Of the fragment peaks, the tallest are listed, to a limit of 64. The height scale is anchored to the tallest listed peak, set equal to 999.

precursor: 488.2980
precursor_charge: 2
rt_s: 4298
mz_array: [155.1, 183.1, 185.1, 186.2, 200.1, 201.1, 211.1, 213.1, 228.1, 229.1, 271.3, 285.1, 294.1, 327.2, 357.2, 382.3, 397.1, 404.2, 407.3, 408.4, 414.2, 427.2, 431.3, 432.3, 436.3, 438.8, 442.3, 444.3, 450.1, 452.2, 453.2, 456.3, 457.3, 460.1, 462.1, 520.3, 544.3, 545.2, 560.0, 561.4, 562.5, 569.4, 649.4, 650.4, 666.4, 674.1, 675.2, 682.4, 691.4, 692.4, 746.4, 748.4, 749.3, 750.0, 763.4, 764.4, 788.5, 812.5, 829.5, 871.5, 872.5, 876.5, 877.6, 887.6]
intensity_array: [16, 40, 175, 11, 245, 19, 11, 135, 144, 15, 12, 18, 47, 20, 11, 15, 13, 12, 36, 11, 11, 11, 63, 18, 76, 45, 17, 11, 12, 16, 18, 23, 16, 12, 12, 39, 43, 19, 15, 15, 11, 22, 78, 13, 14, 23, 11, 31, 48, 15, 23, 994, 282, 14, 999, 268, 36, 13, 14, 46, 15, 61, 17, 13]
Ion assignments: y6 at 763.4 | y6 13C at 764.4 | a2 at 185.1 | b2 at 213.1 | y5 at 649.4 | y7 at 876.5 | y2 at 294.1 | y7^2+ at 438.8 | y4 at 520.3 | y3 at 407.3 | b6 at 682.4 | y6-NH3 at 746.4 | b4 at 456.3 | b5 at 569.4 | b3 at 327.2 | y7 13C at 877.6 | y5 13C at 650.4 | y3 13C at 408.4
Best candidate: VINELIFK, 99%
Chemical formula: C47H78N10O12; Monoisotopic mass: 974.5801 Da; Precursor mass error: +1.4 ppm; Taxon: Mesomycoplasma hyopneumoniae; Measured neutral mass: 974.581 Da; Stretches of unproven order: F7-K8

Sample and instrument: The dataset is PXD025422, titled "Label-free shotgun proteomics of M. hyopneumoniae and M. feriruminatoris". Species in the dataset: Mesomycoplasma hyopneumoniae 232 and Mycoplasma feriruminatoris. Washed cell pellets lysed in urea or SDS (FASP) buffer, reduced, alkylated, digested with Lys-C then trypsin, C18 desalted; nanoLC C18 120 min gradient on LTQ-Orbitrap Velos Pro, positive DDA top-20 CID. Sample details: strain: 232; material: cells; medium: Hayflick medium without glucose with 0.5% sodium pyruvate; time: 48 h growth. Protein cleavage by trypsin. Recorded with CID fragmentation (instrument: LTQ Orbitrap Velos). Fragments were measured at unit resolution, so match them within 0.5 m/z.